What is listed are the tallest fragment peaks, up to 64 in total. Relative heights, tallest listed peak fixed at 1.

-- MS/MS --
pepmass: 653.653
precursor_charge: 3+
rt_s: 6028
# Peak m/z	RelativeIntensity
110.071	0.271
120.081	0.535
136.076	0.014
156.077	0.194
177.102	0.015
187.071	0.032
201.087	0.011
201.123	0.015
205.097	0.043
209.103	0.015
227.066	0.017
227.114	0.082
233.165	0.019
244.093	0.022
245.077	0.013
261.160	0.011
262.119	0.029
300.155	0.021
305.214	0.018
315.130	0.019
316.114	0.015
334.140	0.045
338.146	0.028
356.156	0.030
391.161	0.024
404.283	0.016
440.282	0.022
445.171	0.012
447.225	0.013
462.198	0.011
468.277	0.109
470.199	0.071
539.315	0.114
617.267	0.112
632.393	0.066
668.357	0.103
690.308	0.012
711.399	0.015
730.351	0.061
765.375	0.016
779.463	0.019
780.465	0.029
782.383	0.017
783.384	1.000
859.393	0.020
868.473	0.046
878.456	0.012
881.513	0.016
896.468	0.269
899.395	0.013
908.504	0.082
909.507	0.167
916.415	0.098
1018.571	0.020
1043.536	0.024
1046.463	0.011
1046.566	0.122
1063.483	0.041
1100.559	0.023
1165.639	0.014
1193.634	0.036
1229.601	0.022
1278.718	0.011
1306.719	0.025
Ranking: {"(tmtpro)-YAEDIFGELFNEAH": "very high"}
Intensity explained: 84%
Backbone bonds with an ion: 13 of 13
Protein: Actin-binding protein WASF1 (Wasf1, Q5BJU7)
Protein positions: 47-60
Residues the ladder does not order: none
Interpreted peaks: y1 (156.077) | y2 (227.114) | y3 (356.156) | y4 (470.199) | y5 (617.267) | y6 (730.351) | y7 (859.393) | y8 (916.415) | y9 (1063.483) | b1 (468.277) | b2 (539.315) | b3 (668.357) | b4 (783.384) | b5 (896.468) | b6 (1043.536) | b7 (1100.559) | b8 (1229.601) | y2-H2O (209.103) | y3-H2O (338.146) | y8-NH3 (899.395) | y9-NH3 (1046.463) | b4-H2O (765.375) | b5-H2O (878.456) | a1 (440.282) | a5 (868.473) | internal FG-CO (177.102) | internal GE (187.071) | internal AE (201.087) | internal FG (205.097) | internal ED-H2O (227.066) | internal IF-CO (233.165) | internal NE (244.093) | internal ED (245.077) | internal IF (261.160) | internal FN (262.119) | internal GEL (300.155) | internal NEA (315.130) | internal AED (316.114) | internal FGE (334.140) | internal FNE (391.161) | internal IFGE (447.225) | internal FNEA (462.198) | immonium H (110.071) | immonium F (120.081) | immonium Y (136.076) | whole tag (305.214)

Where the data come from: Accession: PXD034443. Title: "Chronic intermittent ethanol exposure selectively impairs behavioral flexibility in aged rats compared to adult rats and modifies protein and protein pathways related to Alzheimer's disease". Organism: Rattus norvegicus. Recorded for this sample: material: hippocampus; time: aged (70 weeks old at start); tmt mix: ethanol gavage and water gavage rats; fraction: 21. For digestion, trypsin was used. Instrument for these spectra: Q Exactive HF.